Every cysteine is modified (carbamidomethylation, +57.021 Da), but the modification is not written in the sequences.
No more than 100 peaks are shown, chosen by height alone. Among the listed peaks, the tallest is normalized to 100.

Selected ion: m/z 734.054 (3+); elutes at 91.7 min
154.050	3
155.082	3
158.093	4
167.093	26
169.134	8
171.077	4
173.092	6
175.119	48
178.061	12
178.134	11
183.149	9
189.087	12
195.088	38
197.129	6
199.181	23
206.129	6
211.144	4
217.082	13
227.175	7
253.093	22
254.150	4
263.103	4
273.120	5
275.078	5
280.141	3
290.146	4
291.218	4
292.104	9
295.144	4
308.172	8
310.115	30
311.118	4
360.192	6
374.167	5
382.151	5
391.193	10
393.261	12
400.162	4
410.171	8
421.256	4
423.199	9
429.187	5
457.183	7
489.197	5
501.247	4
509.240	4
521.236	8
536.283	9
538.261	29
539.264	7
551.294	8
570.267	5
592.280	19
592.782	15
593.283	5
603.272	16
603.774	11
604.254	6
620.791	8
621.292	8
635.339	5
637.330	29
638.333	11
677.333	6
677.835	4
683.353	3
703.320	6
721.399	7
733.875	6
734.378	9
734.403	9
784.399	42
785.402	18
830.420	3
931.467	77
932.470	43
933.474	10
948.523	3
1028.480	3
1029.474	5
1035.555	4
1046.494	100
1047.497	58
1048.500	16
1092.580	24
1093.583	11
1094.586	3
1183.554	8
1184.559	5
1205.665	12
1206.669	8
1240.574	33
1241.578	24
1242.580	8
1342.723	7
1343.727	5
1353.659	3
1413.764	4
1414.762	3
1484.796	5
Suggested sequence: SEFGPVVAAHLGSGGLGLGYVGR
How sure: confident, 99%
Also possible: none
PTMs: none
Theoretical neutral mass: 2199.1437 Da
Matched intensity: 15%
Backbone bonds with an ion: 11 of 22
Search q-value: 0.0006
Precursor neutral mass: 2199.140 Da
Specificity: one end was not made by the enzyme
Order not fixed by the main ion series: S1-E2, F3-V7, G14-L16, G17-L18, G19-G22
Annotated peaks: 175.119 -> y1 +R, 551.294 -> y5, 721.399 -> y7 +GL, 948.523 -> y10 +GGL, 1035.555 -> y11 +S, 1092.580 -> y12 +G, 1205.665 -> y13 +L, 1342.723 -> y14 +H, 1413.764 -> y15 +A, 1484.796 -> y16 +A, 217.082 -> b2 +SE, 158.093 -> y1-17, 189.087 -> a2, 1093.583 -> y12 13C, 1094.586 -> y12 13C2, 1206.669 -> y13 13C, 1343.727 -> y14 13C, 1414.762 -> y15 13C

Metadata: Source organism: Staphylococcus aureus. Recorded for this sample: strain: SA191REV (sequence type 239); material: cells; medium: LB. The peptides result from digestion with trypsin. Note that the instrument was Q Exactive HF.